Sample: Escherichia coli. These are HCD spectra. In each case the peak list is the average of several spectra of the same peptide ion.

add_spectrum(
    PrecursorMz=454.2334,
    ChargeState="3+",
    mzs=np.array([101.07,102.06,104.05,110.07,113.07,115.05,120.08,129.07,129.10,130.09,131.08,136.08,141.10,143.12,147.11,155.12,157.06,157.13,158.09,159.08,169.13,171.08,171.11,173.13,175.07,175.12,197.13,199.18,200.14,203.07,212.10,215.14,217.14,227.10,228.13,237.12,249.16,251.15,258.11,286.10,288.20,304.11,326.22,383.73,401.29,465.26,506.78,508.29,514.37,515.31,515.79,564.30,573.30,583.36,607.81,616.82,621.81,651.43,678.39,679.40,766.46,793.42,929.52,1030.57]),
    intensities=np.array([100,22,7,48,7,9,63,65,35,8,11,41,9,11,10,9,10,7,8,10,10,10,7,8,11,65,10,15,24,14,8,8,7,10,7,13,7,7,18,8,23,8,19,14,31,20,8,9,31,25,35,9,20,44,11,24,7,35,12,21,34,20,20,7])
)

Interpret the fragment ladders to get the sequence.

With a charge of 3+, the precursor at m/z 454.2334 amounts to 1359.678 Da as a neutral molecule.

From a start of water plus a proton (19.018), the y ions read from the C-terminal end:
y1 175.12: +156.10 = R
y2 288.20: +113.08 = L/I
y3 401.29: +113.09 = L/I
y4 514.37: +113.08 = L/I
y5 651.43: +137.06 = H
y6 766.46: +115.03 = D
y7 929.52: +163.06 = Y
y8 1030.57: +101.05 = T
Last y -> MH+ (whole peptide): 330.12 = a gap, not read here

Together the steps give <330.12>TYDHLLLR, with each open stretch written as its mass. Read L as L or I.

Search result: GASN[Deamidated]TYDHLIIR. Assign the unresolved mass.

GASN[Deamidated] weighs 330.118, for the gap of 330.12.
The peptide's calculated mass is 1359.678 Da.

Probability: 0.99
What each peak is: 175.12 -> y1, 288.20 -> y2, 401.29 -> y3, 514.37 -> y4, 651.43 -> y5, 326.22 -> y5^2, 766.46 -> y6, 383.73 -> y6^2, 929.52 -> y7, 465.26 -> y7^2, 1030.57 -> y8, 515.79 -> y8^2, 573.30 -> y9^2, 616.82 -> y10^2, 129.07 -> b2, 158.09 -> y1-NH3, 506.78 -> y8-H2O^2, 564.30 -> y9-H2O^2, 607.81 -> y10-H2O^2, 101.07 -> a2, 131.08 -> int AS-CO, 159.08 -> int AS, 175.07 -> int SN[Deamidated]-CO, 203.07 -> int SN[Deamidated], 251.15 -> int HL, 286.10 -> int SN[Deamidated]T-H2O, 304.11 -> int SN[Deamidated]T, 110.07 -> immonium H, 136.08 -> immonium Y